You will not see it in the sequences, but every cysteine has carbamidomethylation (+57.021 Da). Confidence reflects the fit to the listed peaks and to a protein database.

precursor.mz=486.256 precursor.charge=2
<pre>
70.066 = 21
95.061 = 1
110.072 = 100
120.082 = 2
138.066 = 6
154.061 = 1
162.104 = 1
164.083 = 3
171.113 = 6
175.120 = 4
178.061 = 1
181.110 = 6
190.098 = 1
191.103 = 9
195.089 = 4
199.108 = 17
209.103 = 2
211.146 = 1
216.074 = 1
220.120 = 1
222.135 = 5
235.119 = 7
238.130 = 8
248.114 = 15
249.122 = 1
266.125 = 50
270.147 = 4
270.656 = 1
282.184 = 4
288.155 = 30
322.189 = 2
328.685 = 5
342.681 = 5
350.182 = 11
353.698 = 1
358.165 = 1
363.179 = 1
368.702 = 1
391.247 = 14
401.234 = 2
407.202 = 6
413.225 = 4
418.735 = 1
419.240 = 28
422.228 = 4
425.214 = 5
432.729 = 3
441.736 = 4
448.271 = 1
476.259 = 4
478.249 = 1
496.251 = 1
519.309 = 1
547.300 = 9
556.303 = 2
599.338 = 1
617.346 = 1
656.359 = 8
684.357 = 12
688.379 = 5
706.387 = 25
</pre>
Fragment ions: 191.103 -> y2+ +TA, 288.155 -> y3+ +P, 425.214 -> y4+ +H, 496.251 -> y5+ +A, 706.387 -> y7+ +PL, 353.698 -> y7++, 422.228 -> y8++ +H, 266.125 -> b3+ +AGH, 363.179 -> b4+ +P, 476.259 -> b5+ +L, 547.300 -> b6+ +A, 684.357 -> b7+ +H, 342.681 -> b7++, 441.736 -> b9++ +PT, 270.147 -> y3-H2O+, 407.202 -> y4-H2O+, 688.379 -> y7-H2O+, 413.225 -> y8-H2O++, 248.114 -> b3-H2O+, 432.729 -> b9-H2O++, 238.130 -> a3+, 656.359 -> a7+, 171.113 -> internal-PT-CO, 181.110 -> internal-AH-CO, 195.089 -> internal-GH, 199.108 -> internal-PT, 209.103 -> internal-AH, 211.146 -> internal-PL, 235.119 -> internal-HP, 322.189 -> internal-LAH, 419.240 -> internal-HPLA, 70.066 -> P immonium, 110.072 -> H immonium
Top candidate: AGHPLAHPTA, probability 99%
Modifications: none
Protein: Esterase (FRAAL3585, Q0RJT2)
Residues: 234-243
Neutral mass: 970.497 Da

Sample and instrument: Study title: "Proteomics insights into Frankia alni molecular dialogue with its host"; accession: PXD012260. Sample from Frankia alni ACN14a. Sample conditions: strain: ACN14a. Proteolytic enzyme: trypsin. Mass spectrometer: Q Exactive.